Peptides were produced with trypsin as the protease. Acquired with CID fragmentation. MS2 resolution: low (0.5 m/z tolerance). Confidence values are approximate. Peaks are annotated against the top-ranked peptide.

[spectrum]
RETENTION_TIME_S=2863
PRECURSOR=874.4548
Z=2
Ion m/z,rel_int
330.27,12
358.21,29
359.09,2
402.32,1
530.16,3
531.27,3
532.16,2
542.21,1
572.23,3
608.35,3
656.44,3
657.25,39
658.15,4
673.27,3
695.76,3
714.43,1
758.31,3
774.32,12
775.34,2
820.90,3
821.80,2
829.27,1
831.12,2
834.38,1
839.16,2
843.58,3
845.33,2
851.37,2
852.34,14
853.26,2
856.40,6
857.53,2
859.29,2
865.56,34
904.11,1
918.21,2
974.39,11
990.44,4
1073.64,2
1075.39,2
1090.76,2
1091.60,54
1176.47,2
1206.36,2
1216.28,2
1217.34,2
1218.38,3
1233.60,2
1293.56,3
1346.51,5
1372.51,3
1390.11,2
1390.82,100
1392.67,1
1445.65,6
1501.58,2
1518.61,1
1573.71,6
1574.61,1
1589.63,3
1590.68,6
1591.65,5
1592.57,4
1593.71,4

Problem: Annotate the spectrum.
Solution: {"y5": 572.23, "y6": 673.27, "y7": 774.32, "y9": 990.44, "y10": 1091.60, "y12": 1293.56, "y13": 1390.82, "y13(2+)": 695.76, "b1": 358.21, "b4": 657.25, "b5": 758.31, "b7": 974.39, "b8": 1075.39, "b9": 1176.47, "b11": 1346.51, "b12": 1445.65, "b13": 1573.71, "y6-NH3": 656.44, "y13-H2O": 1372.51, "a1": 330.27, "precursor-H2O(2+)": 865.56, "b1 isotope": 359.09, "b4 isotope": 658.15, "y7 isotope": 775.34, "b13 isotope": 1574.61}

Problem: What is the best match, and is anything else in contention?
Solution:
* [+229.1629]-QPSDTSETTGLVQR (0.99)

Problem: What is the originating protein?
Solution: Rho guanine nucleotide exchange factor 11 (Arhgef11, Q68FM7), residues 33 to 46.